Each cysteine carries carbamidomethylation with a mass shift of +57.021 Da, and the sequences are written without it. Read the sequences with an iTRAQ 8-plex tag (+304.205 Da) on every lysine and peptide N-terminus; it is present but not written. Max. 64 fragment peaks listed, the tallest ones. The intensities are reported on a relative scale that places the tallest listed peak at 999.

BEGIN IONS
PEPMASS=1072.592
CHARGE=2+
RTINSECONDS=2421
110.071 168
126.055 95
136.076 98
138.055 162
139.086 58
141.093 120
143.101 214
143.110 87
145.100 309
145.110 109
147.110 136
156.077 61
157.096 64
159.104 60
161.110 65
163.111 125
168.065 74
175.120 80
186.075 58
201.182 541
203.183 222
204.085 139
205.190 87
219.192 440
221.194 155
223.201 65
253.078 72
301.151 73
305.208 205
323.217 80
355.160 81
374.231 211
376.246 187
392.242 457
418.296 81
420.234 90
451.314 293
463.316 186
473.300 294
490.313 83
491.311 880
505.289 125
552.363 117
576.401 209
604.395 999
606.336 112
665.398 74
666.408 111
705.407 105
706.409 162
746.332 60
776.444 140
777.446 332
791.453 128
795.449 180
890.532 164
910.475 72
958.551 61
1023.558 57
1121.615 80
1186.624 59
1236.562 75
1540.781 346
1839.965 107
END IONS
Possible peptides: {"SVIPEQYLDENTK": 0.99}
PTMs: only the fixed ones
Molecular formula: C81[13C]14H154N22[15N]2O31
Monoisotopic mass: 2143.1622 Da
Explained intensity: 45%
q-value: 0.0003
From protein: S-adenosylmethionine synthase (C7M84_023930, A0A3R7MHS2)
Protein positions: 237-249
Taxon: Penaeus vannamei
Measured neutral mass: 2143.169 Da
Residues the ladder does not order: P4-Q6
Matched peaks: 451.314 is y1+; 552.363 is y2+; 666.408 is y3+; 795.449 is y4+; 910.475 is y5+; 1023.558 is y6+; 1186.624 is y7+; 1540.781 is y10+; 392.242 is b1+; 491.311 is b2+; 604.395 is b3+; 958.551 is b6+; 1121.615 is b7+; 777.446 is y4-H2O+; 473.300 is b2-H2O+; 463.316 is a2+; 576.401 is a3+; 355.160 is int. PEQ; 746.332 is int. PEQYLD; 136.076 is imm Y

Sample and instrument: The sample is from Penaeus vannamei. Digest: trypsin. Note that the instrument was Q Exactive HF.